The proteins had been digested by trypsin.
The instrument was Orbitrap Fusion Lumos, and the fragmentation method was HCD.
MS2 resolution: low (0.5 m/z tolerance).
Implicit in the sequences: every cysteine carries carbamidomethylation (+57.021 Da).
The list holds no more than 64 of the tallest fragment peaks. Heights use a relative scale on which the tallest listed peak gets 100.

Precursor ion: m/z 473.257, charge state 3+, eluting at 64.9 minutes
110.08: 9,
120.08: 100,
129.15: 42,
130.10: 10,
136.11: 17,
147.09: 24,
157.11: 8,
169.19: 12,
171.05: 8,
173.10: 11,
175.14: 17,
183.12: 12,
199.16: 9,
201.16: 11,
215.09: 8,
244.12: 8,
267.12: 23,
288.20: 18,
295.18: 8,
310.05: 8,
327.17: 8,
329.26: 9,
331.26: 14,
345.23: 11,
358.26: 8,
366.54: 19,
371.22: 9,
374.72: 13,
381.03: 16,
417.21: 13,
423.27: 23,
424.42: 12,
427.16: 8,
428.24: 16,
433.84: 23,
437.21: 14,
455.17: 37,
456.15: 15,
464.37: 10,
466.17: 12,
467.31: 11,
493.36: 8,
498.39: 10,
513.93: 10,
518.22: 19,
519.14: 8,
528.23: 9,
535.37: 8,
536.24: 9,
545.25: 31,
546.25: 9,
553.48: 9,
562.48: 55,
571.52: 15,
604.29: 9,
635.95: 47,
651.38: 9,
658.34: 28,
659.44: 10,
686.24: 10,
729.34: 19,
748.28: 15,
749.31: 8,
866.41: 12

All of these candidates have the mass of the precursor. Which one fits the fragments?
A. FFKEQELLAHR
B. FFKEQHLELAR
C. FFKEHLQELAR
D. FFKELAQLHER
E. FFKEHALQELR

Answer: E (FFKEHALQELR).

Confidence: very high
Peak identities: 110.08 immonium H, 120.08 immonium F, 157.11 y1-H2O, 175.14 y1, 267.12 a2, 288.20 y2, 295.18 b2, 345.23 b5 2+, 417.21 y3, 423.27 b3, 428.24 b7-H2O 2+, 433.84 y7 2+, 437.21 b7 2+, 498.39 y8 2+, 528.23 y4-NH3, 535.37 b4-NH3, 545.25 y4, 546.25 y4 iso1, 562.48 y9 2+, 635.95 y10 2+, 658.34 y5, 659.44 y5 iso1, 729.34 y6, 866.41 y7